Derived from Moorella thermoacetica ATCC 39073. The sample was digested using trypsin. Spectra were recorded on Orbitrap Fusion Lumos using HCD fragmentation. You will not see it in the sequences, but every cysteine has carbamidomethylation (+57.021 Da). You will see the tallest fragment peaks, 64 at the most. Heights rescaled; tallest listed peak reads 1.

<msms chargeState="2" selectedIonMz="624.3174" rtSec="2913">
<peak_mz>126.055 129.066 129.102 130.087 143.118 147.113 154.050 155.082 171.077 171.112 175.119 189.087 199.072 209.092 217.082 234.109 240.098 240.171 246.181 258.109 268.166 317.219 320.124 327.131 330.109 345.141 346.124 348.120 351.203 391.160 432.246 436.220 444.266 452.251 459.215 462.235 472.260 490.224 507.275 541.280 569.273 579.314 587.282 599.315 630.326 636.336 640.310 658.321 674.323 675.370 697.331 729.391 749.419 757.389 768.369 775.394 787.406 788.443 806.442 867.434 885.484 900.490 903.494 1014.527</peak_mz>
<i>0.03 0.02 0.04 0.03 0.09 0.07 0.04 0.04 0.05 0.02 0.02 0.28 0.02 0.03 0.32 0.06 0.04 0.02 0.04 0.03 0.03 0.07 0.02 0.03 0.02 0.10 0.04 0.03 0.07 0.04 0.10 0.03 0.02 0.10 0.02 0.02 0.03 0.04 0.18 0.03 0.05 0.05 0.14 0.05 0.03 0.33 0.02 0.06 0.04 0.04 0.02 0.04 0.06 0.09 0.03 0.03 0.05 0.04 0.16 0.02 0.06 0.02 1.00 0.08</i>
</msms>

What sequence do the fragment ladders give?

For the precursor at m/z 624.3174 in charge state 2+, the neutral mass is 1246.620 Da.

y series, read from the C-terminus, beginning at water plus a proton (19.018):
y1 147.113: +128.095 = K
y2 246.181: +99.068 = V
y3 317.219: +71.038 = A
y4 432.246: +115.027 = D
y5 579.314: +147.068 = F
y6 636.336: +57.022 = G
y7 749.419: +113.083 = L/I
y8 806.442: +57.023 = G
y9 903.494: +97.052 = P
Remaining mass between the last y ion and MH+: 344.13 = unidentified residues

With a proton (1.007) as the starting point, the b ladder from the N-terminus reads:
b2 217.082: +216.075 = perhaps D + T, or E + S (order unknown)
b3 345.141: +128.059 = Q

The steps fix <216.075>QPGLGFDAVK, where a mass stands for residues that they leave open. L stands for leucine or isoleucine, which have the same mass.

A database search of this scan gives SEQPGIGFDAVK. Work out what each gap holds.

SE accounts for the 216.075 gap (calc. 216.075).
Total: 1246.619 Da calculated, 1246.620 Da from the precursor.

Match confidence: 0.99
Identified fragments: [(129.102, "y(1)-H2O"), (130.087, "y(1)-NH3"), (143.118, "GI-CO internal"), (147.113, "y(1)"), (155.082, "PG internal"), (171.112, "GI internal"), (189.087, "a(2)"), (199.072, "b(2)-H2O"), (217.082, "b(2)"), (240.098, "EQ-H2O internal"), (246.181, "y(2)"), (258.109, "EQ internal"), (268.166, "PGI internal"), (317.219, "y(3)"), (320.124, "GFD internal"), (327.131, "b(3)-H2O"), (345.141, "b(3)"), (391.160, "GFDA internal"), (432.246, "y(4)"), (452.251, "y(9)^2+"), (507.275, "y(10)-H2O^2+"), (579.314, "y(5)"), (587.282, "PGIGFD internal"), (636.336, "y(6)"), (749.419, "y(7)"), (806.442, "y(8)"), (885.484, "y(9)-H2O"), (903.494, "y(9)"), (1014.527, "y(10)-NH3")]